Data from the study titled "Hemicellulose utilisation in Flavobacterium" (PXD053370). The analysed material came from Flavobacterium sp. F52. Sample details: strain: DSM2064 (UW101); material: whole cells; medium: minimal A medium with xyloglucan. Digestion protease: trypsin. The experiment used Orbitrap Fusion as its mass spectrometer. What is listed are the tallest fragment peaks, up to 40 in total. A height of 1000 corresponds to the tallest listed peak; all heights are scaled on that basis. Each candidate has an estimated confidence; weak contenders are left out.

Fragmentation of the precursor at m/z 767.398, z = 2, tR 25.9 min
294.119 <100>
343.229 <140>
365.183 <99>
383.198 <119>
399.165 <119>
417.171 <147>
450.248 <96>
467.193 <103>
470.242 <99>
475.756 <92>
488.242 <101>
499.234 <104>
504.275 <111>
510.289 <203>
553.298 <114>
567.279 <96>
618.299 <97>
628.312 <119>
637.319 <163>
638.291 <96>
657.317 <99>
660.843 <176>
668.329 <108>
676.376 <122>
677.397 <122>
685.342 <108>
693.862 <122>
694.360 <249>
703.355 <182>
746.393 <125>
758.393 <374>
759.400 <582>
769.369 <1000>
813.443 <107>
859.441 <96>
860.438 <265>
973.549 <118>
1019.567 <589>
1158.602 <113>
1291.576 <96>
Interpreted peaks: 504.275 y4, 746.393 y6 +EL, 860.438 y7 +N, 973.549 y8 +I, 693.862 y12++, 1158.602 b10, 637.319 b11++ +D, 657.317 b6-NH3, 628.312 b11-H2O++, 685.342 b12-H2O++, 758.393 precursor-H2O++
Rank 1: FLDGQINELKDNK
Confidence: 99%
Molecular formula: C67H108N18O23 | Observed mass: 1532.781 Da | Order taken from the database: L2-Q5, E8-L9, N12-K13